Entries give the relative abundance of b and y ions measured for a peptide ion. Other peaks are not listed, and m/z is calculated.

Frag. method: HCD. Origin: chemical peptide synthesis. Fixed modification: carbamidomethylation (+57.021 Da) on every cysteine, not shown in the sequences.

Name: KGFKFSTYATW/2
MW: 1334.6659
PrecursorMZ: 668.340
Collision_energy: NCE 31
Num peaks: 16
186.124 3 b2
205.097 69 y1
306.145 100 y2
333.192 9 b3
377.182 4 y3
461.287 13 b4
480.253 3 b8++
515.771 9 b9++
566.295 16 b10++
608.355 6 b5
695.388 4 b6
796.435 12 b7
959.499 21 b8
1030.536 60 b9
1131.583 35 b10
1207.578 4 y10

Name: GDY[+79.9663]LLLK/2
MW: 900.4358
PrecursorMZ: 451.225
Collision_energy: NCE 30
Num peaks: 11
147.113 78 y1
173.056 16 b2
260.197 67 y2
373.281 35 y3
416.085 100 b3
422.714 12 y6++
486.365 27 y4
529.169 49 b4
642.253 12 b5
729.395 48 y5
844.422 4 y6

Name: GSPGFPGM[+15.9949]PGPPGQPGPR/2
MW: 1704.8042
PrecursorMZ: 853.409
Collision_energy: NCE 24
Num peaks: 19
299.135 2 b4
426.246 7 y4
446.203 12 b5
480.257 1 y10++
553.774 2 y11++
630.811 52 y13++
704.346 6 y14++
747.313 11 b8
781.383 100 y16++
805.432 6 y8
824.899 1 y17++
862.453 2 y9
901.387 2 b10
959.506 37 y10
1106.541 1 y11
1163.563 2 y12
1260.615 31 y13
1280.573 3 b14
1464.705 1 y15

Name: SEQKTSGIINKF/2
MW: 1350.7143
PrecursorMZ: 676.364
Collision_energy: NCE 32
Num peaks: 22
166.086 11 y1
217.082 69 b2
294.181 100 y2
345.140 45 b3
408.224 76 y3
473.235 21 b4
521.308 36 y4
568.327 23 y10++
574.283 38 b5
593.825 5 b11++
632.848 3 y11++
634.392 5 y5
661.315 13 b6
691.414 16 y6
718.337 33 b7
778.446 37 y7
831.421 87 b8
879.493 72 y8
944.505 56 b9
1007.588 52 y9
1058.548 32 b10
1135.647 13 y10

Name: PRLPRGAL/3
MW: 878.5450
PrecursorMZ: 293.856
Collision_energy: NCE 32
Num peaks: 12
127.584 3 b2++
132.102 25 y1
184.126 2 b3++
254.161 59 b2
310.703 100 b5++
339.214 82 b6++
367.245 21 b3
374.732 13 b7++
416.262 8 y4
513.314 15 y5
626.398 3 y6
677.421 10 b6

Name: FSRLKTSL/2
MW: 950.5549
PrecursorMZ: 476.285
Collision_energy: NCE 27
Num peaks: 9
132.102 79 y1
219.134 75 y2
235.108 14 b2
320.182 26 y3
367.221 57 b6++
410.737 100 b7++
632.388 92 b5
733.436 39 b6
804.494 17 y7

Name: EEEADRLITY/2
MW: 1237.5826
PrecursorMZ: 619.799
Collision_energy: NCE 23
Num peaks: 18
182.081 33 y1
259.092 10 b2
283.129 100 y2
388.135 3 b3
396.213 4 y3
422.196 4 b7++
478.738 6 b8++
490.756 2 y8++
529.262 23 b9++
555.277 1 y9++
665.398 3 y5
730.300 2 b6
780.425 10 y6
843.384 11 b7
851.462 14 y7
956.468 72 b8
980.505 23 y8
1057.516 16 b9

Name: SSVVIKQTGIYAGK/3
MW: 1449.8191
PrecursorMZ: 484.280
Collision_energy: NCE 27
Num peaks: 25
147.113 7 y1
175.071 32 b2
204.134 13 y2
219.621 3 y4++
274.140 17 b3
275.171 13 y3
355.198 4 y7++
373.208 8 b4
419.227 1 y8++
438.235 30 y4
483.274 53 y9++
486.292 4 b5
539.816 64 y10++
551.319 7 y5
589.351 100 y11++
608.340 21 y6
638.885 91 y12++
682.401 17 y13++
709.388 23 y7
742.446 2 b7
837.446 26 y8
900.515 5 b9
965.541 15 y9
1013.599 1 b10
1078.625 4 y10

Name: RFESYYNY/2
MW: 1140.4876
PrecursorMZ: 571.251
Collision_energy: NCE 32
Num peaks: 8
182.081 38 y1
296.124 11 y2
304.177 2 b2
433.219 10 b3
520.251 30 b4
683.315 100 b5
846.378 41 b6
960.421 34 b7

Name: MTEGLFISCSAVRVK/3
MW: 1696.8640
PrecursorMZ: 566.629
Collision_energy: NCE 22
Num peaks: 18
147.113 1 y1
233.095 29 b2
362.138 2 b3
402.282 1 y3
419.159 1 b4
453.745 4 y8++
501.351 1 y4
510.287 4 y9++
532.244 2 b5
583.821 16 y10++
640.363 5 y11++
659.420 2 y6
668.874 37 y12++
679.312 1 b6
733.395 100 y13++
783.919 84 y14++
819.451 1 y7
906.483 3 y8

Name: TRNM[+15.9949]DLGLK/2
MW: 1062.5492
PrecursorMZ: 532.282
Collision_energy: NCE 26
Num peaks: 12
147.113 30 y1
258.156 1 b2
260.197 8 y2
317.218 11 y3
402.687 6 b7++
430.302 100 y4
545.329 1 y5
634.261 85 b5
747.345 9 b6
804.367 28 b7
806.408 5 y7
917.451 43 b8

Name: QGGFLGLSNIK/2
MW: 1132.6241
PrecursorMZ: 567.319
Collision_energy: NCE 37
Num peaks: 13
147.113 35 y1
186.087 19 b2
243.109 15 b3
260.197 26 y2
374.240 22 y3
390.177 4 b4
461.272 50 y4
574.356 15 y5
631.377 100 y6
744.461 31 y7
891.530 3 y8
948.551 7 y9
1005.573 6 y10

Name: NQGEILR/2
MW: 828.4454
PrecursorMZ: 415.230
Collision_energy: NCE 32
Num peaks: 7
175.119 68 y1
243.109 8 b2
288.203 52 y2
401.287 36 y3
530.330 22 y4
587.351 100 y5
715.410 5 y6

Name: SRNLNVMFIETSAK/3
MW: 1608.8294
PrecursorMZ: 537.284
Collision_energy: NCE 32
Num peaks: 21
147.113 18 y1
218.150 8 y2
293.159 12 b5++
305.182 13 y3
324.682 3 y6++
342.693 10 b6++
358.183 6 b3
398.216 2 y7++
406.230 30 y4
408.213 3 b7++
471.267 11 b4
481.747 1 b8++
535.272 49 y5
585.310 83 b5
648.356 52 y6
684.379 94 b6
795.425 100 y7
815.419 31 b7
926.465 26 y8
962.488 13 b8
1025.534 2 y9